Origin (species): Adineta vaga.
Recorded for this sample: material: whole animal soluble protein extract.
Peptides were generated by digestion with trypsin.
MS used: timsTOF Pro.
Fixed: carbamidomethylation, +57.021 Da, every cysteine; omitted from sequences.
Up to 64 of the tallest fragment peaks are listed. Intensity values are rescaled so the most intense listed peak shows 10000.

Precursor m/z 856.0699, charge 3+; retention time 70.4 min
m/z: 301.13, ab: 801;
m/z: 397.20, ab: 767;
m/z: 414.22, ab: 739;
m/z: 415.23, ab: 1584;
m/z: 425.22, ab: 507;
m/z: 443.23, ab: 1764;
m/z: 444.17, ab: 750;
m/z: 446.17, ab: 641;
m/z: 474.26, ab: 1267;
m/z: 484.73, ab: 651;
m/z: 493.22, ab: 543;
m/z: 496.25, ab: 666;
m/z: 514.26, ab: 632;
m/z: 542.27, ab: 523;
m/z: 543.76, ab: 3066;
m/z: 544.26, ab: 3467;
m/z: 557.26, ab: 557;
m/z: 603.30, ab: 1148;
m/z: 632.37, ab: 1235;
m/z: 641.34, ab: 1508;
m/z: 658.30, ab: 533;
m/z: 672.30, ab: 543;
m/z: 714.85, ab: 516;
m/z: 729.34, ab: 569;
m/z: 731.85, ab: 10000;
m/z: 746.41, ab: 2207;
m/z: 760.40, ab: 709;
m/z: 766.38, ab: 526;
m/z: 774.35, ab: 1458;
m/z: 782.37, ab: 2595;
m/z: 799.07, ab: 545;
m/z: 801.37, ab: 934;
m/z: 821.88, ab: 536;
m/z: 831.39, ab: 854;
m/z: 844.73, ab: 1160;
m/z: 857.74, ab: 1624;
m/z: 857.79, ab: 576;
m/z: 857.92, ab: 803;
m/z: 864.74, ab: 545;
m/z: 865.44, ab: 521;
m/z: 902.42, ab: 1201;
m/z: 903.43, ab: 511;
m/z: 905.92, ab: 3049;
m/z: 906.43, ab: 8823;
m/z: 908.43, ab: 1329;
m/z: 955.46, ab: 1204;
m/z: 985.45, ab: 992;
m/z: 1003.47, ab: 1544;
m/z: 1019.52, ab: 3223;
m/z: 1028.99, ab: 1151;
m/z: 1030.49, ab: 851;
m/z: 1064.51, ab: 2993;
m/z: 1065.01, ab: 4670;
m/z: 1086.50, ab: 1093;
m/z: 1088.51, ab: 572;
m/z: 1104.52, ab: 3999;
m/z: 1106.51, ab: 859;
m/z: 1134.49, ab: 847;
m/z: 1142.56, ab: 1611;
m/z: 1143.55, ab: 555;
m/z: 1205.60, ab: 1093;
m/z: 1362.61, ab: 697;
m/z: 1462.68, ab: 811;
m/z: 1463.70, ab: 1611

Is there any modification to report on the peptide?
Modifications to report: none.

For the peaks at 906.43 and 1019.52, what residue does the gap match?
The residue matching the gap of 113.09 is leucine or isoleucine (L/I), residue mass 113.08.

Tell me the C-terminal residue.
Lysine, symbol K.

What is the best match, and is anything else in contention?
YHIQVCTTTPCWLCNSDGILK
ID confidence: 0.99
Not ruled out: -

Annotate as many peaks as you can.
301.13 (b2+) | 414.22 (b3+) | 444.17 (int. PCW) | 542.27 (b4+) | 543.76 (b9-H2O++) | 544.26 (b9-H2O++ 13C) | 557.26 (int. PCWL) | 603.30 (y10++) | 632.37 (y6+) | 641.34 (b5+) | 672.30 (b11-H2O++) | 731.85 (y12++) | 746.41 (y7+) | 774.35 (b12++) | 782.37 (y13++) | 801.37 (b6+) | 821.88 (b13-H2O++) | 902.42 (b7+) | 906.43 (y8+) | 985.45 (b8-H2O+) | 1003.47 (b8+) | 1019.52 (y9+) | 1086.50 (b9-H2O+) | 1104.52 (b9+) | 1205.60 (y10+) | 1462.68 (y12+)